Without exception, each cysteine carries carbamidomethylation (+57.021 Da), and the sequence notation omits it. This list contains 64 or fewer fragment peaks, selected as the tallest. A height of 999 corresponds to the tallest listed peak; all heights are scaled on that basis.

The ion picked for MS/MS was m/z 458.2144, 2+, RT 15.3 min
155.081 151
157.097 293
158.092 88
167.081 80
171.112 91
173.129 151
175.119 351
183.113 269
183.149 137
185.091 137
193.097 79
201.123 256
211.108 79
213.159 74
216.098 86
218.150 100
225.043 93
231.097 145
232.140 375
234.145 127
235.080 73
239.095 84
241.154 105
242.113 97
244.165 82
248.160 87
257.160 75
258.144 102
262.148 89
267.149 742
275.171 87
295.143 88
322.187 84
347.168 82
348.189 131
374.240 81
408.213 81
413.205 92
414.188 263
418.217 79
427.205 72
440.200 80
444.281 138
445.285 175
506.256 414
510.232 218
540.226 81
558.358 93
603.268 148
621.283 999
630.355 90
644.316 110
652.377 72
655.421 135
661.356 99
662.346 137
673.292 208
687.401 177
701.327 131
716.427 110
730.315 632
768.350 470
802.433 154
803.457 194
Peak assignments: {"y2": 234.145, "a2": 267.149, "b2": 295.143, "y3": 348.189, "y5": 506.256, "y6-H2O": 603.268, "y6": 621.283, "y7": 768.350}
Putative peptide: FFDGTNSK, 0.98
PTMs: none
Formula: C41H58N10O14
Mass error: +0.9 ppm
Matched intensity: 29%
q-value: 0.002
Residues whose order the peaks leave open: G4-T5, S7-K8
Likely interfering peptide: SPGYYDGR [z=2] - y1 175.119, b2 185.091, y2 232.140, b3 242.113, y3 347.168, y4 510.232, y5 673.292, y6 730.315

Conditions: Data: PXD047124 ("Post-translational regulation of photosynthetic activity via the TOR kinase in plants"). Derived from Nicotiana benthamiana. Experimental condition: material: leaf; treatment: biotin labelling; time: 2 h; extract: streptavidin enrichment of biotinylated proteins. Proteins were cut into peptides with trypsin. Instrument and fragmentation method: Q Exactive, HCD.